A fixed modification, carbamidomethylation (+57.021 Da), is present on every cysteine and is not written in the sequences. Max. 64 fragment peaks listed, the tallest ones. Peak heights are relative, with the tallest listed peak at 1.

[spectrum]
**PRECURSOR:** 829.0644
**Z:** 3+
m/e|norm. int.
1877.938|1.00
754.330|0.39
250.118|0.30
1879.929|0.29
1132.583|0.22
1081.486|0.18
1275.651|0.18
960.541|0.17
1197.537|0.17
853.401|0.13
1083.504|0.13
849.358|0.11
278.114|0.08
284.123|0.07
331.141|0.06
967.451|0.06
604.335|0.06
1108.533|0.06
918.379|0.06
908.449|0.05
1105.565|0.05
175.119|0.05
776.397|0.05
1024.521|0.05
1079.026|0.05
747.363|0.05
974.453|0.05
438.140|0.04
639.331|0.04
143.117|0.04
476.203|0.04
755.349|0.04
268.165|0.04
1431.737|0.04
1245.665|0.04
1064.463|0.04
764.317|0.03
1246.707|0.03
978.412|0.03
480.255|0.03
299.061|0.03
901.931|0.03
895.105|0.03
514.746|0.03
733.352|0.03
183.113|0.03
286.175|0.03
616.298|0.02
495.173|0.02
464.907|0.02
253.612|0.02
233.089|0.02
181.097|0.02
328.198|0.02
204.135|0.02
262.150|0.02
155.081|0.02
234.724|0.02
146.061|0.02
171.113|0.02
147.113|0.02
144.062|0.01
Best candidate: NYCGLPGEYWLGN(deam)DKISQLTR (prob. 98%)
Molecular formula: C110H165N29O35S | Calculated monoisotopic mass: 2484.1744 Da | Precursor error: -1.2 ppm | Backbone bonds with an ion: 10 of 20 | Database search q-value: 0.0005 | Observed mass: 2484.171 Da | Order not shown by the fragments: N1-Y2, P6-Y9, G12-N13, D14-I16, S17-T20
Peak identities: 143.12 [GL-28 internal], 155.08 [PG internal], 171.11 [GL internal], 175.12 [y1], 250.12 [a2], 268.17 [GLP internal], 278.11 [b2], 284.12 [PGE internal], 331.14 [CGL internal], 438.14 [b3], 495.17 [b4], 604.34 [y5], 960.54 [y8], 1024.52 [y18^2+], 1132.58 [y10], 1245.67 [y11], 1431.74 [y12], 1877.94 [y16]

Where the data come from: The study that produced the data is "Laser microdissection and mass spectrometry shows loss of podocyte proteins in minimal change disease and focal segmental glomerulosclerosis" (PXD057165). Organism(s): Homo sapiens. The digesting enzyme was trypsin. Instrument of acquisition: Q Exactive.